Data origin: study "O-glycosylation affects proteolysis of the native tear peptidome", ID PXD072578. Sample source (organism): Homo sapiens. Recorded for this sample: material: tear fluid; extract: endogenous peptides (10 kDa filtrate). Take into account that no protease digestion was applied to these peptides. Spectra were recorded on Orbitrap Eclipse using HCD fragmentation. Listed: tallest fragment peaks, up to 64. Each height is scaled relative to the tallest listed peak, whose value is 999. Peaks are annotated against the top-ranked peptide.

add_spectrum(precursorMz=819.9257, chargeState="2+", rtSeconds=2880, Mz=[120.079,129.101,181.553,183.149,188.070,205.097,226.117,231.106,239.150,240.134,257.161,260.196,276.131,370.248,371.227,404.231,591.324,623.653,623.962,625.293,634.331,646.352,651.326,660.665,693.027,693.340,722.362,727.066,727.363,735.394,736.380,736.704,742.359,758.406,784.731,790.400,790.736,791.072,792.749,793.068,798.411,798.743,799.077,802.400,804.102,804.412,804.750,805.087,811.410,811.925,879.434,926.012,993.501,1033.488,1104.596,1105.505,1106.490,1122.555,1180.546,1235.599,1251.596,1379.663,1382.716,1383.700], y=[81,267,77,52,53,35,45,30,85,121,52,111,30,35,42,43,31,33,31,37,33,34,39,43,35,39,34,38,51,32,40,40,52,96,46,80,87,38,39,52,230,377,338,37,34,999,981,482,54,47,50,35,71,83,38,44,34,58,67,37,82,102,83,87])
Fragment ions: y2 = 260.196 | y6 = 735.394 | y9 = 993.501 | y10 = 1122.555 | y12 = 1382.716 | b2 = 257.161 | b3 = 404.231 | b5 = 646.352 | b9 = 1033.488 | b10 = 1180.546 | b11 = 1251.596 | b12 = 1379.663 | y3-NH3 = 371.227 | y7-H2O = 804.412 | y10-NH3 = 1105.505 | b2-H2O = 239.150 | b2-NH3 = 240.134 | precursor-NH3^2+ = 811.410 | immonium F = 120.079
Proposed peptide: KQFIENGSEFAQKL
Chance of being right: 0.99
Also possible: none found
Modifications: none | Monoisotopic mass: 1637.8413 Da | Precursor mass error: -2.7 ppm | Intensity explained: 34% | Bond coverage: 9 of 13 | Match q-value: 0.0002 | Organism: Homo sapiens | Observed mass: 1637.837 Da